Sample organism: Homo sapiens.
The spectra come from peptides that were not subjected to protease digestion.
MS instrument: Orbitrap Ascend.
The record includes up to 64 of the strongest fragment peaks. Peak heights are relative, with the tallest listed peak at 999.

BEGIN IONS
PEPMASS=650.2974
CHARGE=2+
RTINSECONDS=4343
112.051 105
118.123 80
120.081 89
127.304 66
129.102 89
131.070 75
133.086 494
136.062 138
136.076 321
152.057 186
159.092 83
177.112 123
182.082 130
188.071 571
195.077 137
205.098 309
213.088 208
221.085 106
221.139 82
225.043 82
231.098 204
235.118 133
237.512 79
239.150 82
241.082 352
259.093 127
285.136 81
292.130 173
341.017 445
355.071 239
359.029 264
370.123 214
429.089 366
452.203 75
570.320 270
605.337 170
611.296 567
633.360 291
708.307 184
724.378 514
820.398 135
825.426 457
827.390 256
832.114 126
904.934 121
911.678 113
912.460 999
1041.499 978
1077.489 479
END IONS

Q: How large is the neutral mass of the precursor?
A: 1298.580 Da. Working: subtract the proton mass 1.00728 from the m/z, then multiply by 2.

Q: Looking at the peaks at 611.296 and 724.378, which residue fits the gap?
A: It works out to 113.082, which fits leucine or isoleucine (L/I) (residue mass 113.084).

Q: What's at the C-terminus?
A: The residue is tryptophan (W).

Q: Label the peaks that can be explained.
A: 205.098 = y(1) +W, 292.130 = y(2) +S, 611.296 = y(4) +RY, 724.378 = y(5) +I, 825.426 = y(6) +T, 912.460 = y(7) +S, 1041.499 = y(8) +E, 259.093 = b(2) +EE, 241.082 = b(2)-H2O, 370.123 = b(3)-H2O, 827.390 = b(7)-H2O, 1077.489 = b(9)-H2O, 231.098 = a(2), 136.076 = Imm-Y, 159.092 = Imm-W

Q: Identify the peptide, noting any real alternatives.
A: EEESTIRYSW
Certainty: confident

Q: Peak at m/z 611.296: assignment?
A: m/z 611.296 corresponds to y(4), i.e. the last 4 residues (RYSW), charge 1+.

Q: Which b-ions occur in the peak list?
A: b2.

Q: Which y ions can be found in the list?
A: y1, y2, y4, y5, y6, y7 and y8.

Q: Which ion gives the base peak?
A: m/z 912.460 = y(7); the last 7 residues (STIRYSW), charge 1+.